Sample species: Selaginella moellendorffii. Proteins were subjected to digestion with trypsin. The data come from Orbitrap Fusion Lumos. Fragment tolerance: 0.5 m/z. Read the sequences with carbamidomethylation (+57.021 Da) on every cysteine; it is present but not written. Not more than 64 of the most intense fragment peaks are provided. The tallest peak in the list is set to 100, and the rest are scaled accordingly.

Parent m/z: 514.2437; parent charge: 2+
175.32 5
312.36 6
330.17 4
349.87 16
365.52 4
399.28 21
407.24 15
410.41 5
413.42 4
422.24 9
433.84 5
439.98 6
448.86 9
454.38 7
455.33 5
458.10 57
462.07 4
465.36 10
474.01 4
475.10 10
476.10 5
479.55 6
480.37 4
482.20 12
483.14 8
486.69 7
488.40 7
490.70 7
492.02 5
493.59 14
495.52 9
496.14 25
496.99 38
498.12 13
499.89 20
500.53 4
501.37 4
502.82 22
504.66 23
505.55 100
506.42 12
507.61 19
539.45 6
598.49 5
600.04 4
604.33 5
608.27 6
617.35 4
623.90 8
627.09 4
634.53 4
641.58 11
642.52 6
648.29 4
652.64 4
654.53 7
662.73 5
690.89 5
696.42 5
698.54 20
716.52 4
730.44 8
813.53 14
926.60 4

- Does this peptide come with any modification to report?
  Yes. Modification(s): acetylation on the N-terminus.

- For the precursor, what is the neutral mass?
  First m/z − 1.00728, then × 2: 1026.473 Da.

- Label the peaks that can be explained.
  175.32 = y1; 330.17 = b3; 349.87 = y6++; 399.28 = y3; 407.24 = y7++; 448.86 = y8-H2O++; 458.10 = y8++; 505.55 = precursor-H2O++; 641.58 = y5; 642.52 = y5 M+1; 698.54 = y6; 716.52 = b7; 813.53 = y7

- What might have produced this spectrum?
  1) (ac)-ATDGEISHR (prob. 99%)

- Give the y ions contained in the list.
  y1, y3, y5, y6, y7 and y8.

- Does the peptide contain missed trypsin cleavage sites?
  Missed cleavages: none.

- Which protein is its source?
  soluble epoxide hydrolase (SELMODRAFT_111571, D8S8R8), residues 2 to 10 (shared; other genes: 1).